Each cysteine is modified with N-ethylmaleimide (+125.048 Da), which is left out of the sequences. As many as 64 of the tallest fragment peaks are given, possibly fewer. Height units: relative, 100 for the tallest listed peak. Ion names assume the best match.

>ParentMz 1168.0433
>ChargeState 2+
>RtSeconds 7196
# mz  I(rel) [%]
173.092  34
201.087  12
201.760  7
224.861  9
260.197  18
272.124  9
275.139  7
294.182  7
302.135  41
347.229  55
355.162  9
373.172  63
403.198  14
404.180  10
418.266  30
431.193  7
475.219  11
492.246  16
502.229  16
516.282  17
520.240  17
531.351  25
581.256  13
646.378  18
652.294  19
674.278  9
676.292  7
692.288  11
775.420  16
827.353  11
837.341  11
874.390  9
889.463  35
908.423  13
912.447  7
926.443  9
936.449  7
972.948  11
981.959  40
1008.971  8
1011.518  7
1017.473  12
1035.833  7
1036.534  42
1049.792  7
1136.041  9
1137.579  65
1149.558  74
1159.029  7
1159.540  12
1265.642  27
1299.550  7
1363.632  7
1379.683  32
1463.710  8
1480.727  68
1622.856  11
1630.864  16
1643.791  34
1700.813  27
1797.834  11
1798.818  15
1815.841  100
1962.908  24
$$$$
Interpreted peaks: 260.20 = y2 +IK, 347.23 = y3 +S, 418.27 = y4 +A, 531.35 = y5 +L, 646.38 = y6 +D, 775.42 = y7 +E, 889.46 = y8 +N, 1036.53 = y9 +F, 1137.58 = y10 +T, 1265.64 = y11 +Q, 1379.68 = y12 +N, 1480.73 = y13 +T, 1643.79 = y14 +Y, 1700.81 = y15 +G, 1815.84 = y16 +N[+0.9840], 908.42 = y16²⁺, 1962.91 = y17 +F, 981.96 = y17²⁺, 1017.47 = y18²⁺ +A, 173.09 = b2 +TA, 302.14 = b3 +E, 373.17 = b4 +A, 520.24 = b5 +F, 692.29 = b7 +N[+0.9840]G, 1299.55 = b12, 1463.71 = y13-NH3, 1797.83 = y16-H2O, 1798.82 = y16-NH3, 972.95 = y17-H2O²⁺, 1008.97 = y18-NH3²⁺, 355.16 = b4-H2O, 502.23 = b5-H2O, 674.28 = b7-H2O, 837.34 = b8-H2O, 492.25 = a5, 1159.03 = p-H2O²⁺, 201.09 = internal AE, 272.12 = internal AEA, 1159.54 = p-H2O²⁺ isotope
Sequence: TAEAFN[+0.9840]GYTNQTFNEDLASIK - 0.99
Modifications: deamidation on N6
Theoretical neutral mass: 2334.0652 Da
Mass error: +2.9 ppm
Matched intensity: 77%
Cleavages seen: 18 of 20
Measured neutral mass: 2334.072 Da
Stretches of unproven order: T1-A2, I20-K21

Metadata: The sample derives from Drosophila melanogaster. S2R+ cells depleted by dsRNA over 6 days, MG132 for 6 h before RIPA lysis; SILAC heavy/light lysates mixed 1:1, in-gel trypsin digestion, C18 StageTips; LC-MS/MS on Q Exactive Plus, MaxQuant quantification. Sample conditions: strain: S2R+; material: cells; silac mix: Hakai knockdown (heavy) vs lacZ control knockdown (light), forward. Digestion enzyme: trypsin. MS/MS on Q Exactive Plus, fragmentation by HCD.